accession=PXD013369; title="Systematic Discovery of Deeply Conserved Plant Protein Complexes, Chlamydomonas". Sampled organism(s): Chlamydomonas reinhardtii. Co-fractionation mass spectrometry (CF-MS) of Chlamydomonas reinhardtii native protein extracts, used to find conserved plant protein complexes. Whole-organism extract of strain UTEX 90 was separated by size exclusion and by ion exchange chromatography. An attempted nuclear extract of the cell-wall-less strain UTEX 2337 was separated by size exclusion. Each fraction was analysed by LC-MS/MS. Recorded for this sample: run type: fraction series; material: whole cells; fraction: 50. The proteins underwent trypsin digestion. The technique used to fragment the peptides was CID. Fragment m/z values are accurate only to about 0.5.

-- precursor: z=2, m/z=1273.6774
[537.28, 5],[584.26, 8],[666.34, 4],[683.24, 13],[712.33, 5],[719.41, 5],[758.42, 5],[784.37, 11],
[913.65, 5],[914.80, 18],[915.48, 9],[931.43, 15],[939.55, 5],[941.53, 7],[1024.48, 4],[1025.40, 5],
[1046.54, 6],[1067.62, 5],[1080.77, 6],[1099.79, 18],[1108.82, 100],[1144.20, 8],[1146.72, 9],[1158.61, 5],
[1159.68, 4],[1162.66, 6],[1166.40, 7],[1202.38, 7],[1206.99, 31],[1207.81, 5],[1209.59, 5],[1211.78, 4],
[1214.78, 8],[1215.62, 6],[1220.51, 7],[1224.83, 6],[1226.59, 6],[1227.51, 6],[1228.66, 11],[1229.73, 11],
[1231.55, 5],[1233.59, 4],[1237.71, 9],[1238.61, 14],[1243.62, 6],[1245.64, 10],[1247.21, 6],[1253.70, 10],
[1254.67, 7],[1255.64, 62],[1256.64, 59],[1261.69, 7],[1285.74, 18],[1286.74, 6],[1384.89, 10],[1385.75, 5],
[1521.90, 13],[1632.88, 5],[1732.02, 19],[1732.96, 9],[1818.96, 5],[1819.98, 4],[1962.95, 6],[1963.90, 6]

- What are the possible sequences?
  SKDPATGASPLHVAFQQNLPQIAR (high, 99%)

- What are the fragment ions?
  584.26 is y5; 939.55 is y8; 1067.62 is y9; 1099.79 is y21-18^2+; 1108.82 is y21^2+; 1162.66 is b12; 1166.40 is y22^2+; 1214.78 is y10; 1215.62 is y10 iso1; 1243.62 is b13-18; 1261.69 is b13; 1285.74 is y11; 1286.74 is y11 iso1; 1384.89 is y12; 1385.75 is y12 iso1; 1521.90 is y13; 1732.02 is y15; 1732.96 is y15 iso1; 1818.96 is y16; 1819.98 is y16 iso1; 1962.95 is b19; 1963.90 is b19 iso1

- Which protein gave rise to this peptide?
  Zygote-specific Zys3 like protein (EZY9, A2PZC0), residues 91 to 114.

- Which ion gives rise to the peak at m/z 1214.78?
  The ion at m/z 1214.78 is y10, corresponding to the last 10 residues (FQQNLPQIAR), charge 1+.

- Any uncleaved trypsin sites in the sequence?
  1 left uncut: after K2.